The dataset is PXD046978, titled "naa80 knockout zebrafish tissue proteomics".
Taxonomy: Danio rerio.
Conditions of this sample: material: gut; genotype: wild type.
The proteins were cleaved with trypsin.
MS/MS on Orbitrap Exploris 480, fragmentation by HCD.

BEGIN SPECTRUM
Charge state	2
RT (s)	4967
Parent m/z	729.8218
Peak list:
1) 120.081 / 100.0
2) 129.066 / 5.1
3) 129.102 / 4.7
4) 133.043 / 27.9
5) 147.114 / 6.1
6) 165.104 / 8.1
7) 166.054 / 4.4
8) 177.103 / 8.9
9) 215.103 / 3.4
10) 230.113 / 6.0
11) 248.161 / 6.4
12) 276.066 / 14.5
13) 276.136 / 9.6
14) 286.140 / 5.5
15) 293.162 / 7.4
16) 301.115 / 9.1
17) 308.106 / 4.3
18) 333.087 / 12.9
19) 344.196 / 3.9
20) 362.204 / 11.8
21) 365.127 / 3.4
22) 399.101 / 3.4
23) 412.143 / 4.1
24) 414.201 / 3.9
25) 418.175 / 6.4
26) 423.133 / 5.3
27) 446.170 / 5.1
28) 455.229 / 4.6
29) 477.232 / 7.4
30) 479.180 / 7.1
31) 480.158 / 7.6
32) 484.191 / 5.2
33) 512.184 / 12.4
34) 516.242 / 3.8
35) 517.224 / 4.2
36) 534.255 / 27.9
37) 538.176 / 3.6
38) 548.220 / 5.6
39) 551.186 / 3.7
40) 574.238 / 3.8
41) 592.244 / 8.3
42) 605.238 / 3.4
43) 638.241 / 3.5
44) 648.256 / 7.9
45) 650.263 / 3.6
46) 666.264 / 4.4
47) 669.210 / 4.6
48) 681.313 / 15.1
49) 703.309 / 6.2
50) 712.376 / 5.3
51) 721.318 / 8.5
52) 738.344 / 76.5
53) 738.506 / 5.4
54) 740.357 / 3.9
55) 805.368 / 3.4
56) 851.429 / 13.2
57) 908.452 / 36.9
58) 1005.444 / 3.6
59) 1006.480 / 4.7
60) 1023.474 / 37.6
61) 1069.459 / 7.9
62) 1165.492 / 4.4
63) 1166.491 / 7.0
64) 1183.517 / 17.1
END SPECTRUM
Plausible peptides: {"AGFC[+57.0215]DGLGFGDNTK": "99%"}
Formula: C62H91N17O22S
Bonds covered: 12 of 13
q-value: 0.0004
Precursor neutral mass: 1457.629 Da
Residues whose order the peaks leave open: A1-G2
Explained peaks: immonium F (120.081); y(7) (738.344); y(10) (1023.474); y(9) (908.452); immonium C(cam) (133.043); y(5) (534.255); y(11) (1183.517); y(6) (681.313); internal-C[+57.0215]D (276.066); y(8) (851.429); internal-C[+57.0215]DG (333.087); y(3) (362.204); b(3) (276.136); p-NH3 2+ (721.318); internal-GFC[+57.0215]D (480.158); y(4) (477.232); y(11)-NH3 (1166.491); y(2) (248.161); y(1) (147.114); internal-DGL (286.140); internal-FC[+57.0215]D (423.133); b(2) (129.066); internal-C[+57.0215]DGL (446.170); y(1)-H2O (129.102); y(11)-H2O (1165.492); internal-FC[+57.0215] (308.106); y(5)-NH3 (517.224); y(3)-H2O (344.196); y(5)-H2O (516.242); b(5) (551.186); internal-GFC[+57.0215] (365.127)